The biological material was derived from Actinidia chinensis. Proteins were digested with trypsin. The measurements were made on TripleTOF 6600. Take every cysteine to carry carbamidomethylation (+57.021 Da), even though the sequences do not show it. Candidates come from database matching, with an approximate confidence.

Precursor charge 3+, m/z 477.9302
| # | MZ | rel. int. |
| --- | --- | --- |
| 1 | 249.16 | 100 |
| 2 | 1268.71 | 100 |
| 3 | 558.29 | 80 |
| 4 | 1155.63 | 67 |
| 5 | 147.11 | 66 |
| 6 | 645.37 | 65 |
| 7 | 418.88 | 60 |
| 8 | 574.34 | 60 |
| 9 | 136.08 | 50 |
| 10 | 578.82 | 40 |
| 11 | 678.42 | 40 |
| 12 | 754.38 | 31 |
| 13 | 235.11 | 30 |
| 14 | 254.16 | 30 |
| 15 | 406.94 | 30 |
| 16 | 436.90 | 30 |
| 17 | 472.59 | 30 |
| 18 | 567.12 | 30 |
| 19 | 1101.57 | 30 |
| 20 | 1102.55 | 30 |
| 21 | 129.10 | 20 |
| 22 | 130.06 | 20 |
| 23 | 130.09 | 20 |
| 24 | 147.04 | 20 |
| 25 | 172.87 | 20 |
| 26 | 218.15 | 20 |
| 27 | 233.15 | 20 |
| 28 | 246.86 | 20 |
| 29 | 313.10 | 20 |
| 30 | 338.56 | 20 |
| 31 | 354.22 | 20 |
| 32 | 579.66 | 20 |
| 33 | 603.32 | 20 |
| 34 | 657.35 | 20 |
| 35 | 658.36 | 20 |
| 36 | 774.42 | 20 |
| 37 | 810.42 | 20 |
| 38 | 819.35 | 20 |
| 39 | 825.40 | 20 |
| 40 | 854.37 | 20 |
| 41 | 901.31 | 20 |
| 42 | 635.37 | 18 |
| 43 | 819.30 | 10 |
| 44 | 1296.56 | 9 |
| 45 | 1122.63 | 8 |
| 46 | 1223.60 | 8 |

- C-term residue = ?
  Lysine, i.e. K.

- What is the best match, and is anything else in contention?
  YLRPQEAGWIAK
Est. probability: 99%

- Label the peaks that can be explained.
  147.11 [y1], 218.15 [y2], 574.34 [y5], 645.37 [y6], 774.42 [y7], 1155.63 [y10], 1268.71 [y11], 658.36 [b5], 1101.57 [b9], 249.16 [a2], 254.16 [int RP], 136.08 [imm Y]

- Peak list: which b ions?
  b5 and b9.